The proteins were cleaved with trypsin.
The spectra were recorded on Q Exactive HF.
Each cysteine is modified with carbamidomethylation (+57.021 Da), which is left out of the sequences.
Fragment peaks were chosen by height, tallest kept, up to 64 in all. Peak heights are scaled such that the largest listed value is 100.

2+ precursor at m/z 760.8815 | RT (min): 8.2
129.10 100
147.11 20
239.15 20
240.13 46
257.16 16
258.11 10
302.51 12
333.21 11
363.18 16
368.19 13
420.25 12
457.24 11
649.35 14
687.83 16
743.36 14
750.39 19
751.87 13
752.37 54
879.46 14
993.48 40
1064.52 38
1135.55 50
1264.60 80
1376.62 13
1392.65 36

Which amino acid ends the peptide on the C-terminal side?
Lysine [K].

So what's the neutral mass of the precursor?
It comes to 1519.748 Da, via (m/z − 1.00728) × 2.

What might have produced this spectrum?
KQEAANETTQSSVK
Estimated probability: 99%

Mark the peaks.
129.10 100 y1-18
147.11 20 y1
239.15 20 b2-18
240.13 46 b2-17
257.16 16 b2
258.11 10 int. QE
302.51 12 ?
333.21 11 y3
363.18 16 ?
368.19 13 b3-18
420.25 12 y4
457.24 11 b4
649.35 14 y6
687.83 16 b13(2+)
743.36 14 ?
750.39 19 y7
751.87 13 precursor-18(2+)
752.37 54 precursor-17(2+)
879.46 14 y8
993.48 40 y9
1064.52 38 y10
1135.55 50 y11
1264.60 80 y12
1376.62 13 ?
1392.65 36 y13

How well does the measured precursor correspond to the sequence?
Calculated m/z 760.8812 implies an error of +0.4 ppm.

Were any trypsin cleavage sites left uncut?
After K1; 1 in total.

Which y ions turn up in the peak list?
y1, y3, y4, y6, y7, y8, y9, y10, y11, y12 and y13.

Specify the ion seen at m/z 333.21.
m/z 333.21 corresponds to y3, i.e. the last 3 residues (SVK), charge 1+.